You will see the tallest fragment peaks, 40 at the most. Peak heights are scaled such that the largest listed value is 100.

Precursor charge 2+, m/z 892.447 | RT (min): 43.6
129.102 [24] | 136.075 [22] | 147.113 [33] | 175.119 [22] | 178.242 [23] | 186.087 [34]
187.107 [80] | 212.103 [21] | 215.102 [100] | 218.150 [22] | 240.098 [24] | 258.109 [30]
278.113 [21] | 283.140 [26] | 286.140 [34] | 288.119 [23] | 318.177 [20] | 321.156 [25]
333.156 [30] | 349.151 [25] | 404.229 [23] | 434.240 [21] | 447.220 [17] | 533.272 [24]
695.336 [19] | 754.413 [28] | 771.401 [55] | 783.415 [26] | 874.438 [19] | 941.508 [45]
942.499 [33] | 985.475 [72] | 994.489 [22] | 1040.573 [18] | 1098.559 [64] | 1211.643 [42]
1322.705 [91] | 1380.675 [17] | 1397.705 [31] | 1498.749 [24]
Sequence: DVATGELLSDHIEWAK
Est. probability: 0.99
Modified residues: none
Molecular formula: C79H122N20O27
Monoisotopic mass: 1782.8788 Da
Share of listed intensity explained: 48%
Backbone bonds with an ion: 11 of 15
What each peak is:
y_1 +K 147.113
y_2 +A 218.150
y_3 +W 404.229
y_4 +E 533.272
y_6 +HI 783.415
y_8 +SD 985.475
y_9 +L 1098.559
y_10 +L 1211.643
y_12 +GE 1397.705
y_13 +T 1498.749
b_2 +DV 215.102
b_3 +A 286.140
b_13 1380.675
y_1-H2O 129.102
a_2 187.107
internal-TGE 288.119

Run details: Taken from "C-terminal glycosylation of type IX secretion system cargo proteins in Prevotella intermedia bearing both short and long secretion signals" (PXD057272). This one is from Prevotella intermedia ATCC 25611 = DSM 20706. The proteins were cleaved with trypsin. Instrument = Orbitrap Fusion Lumos.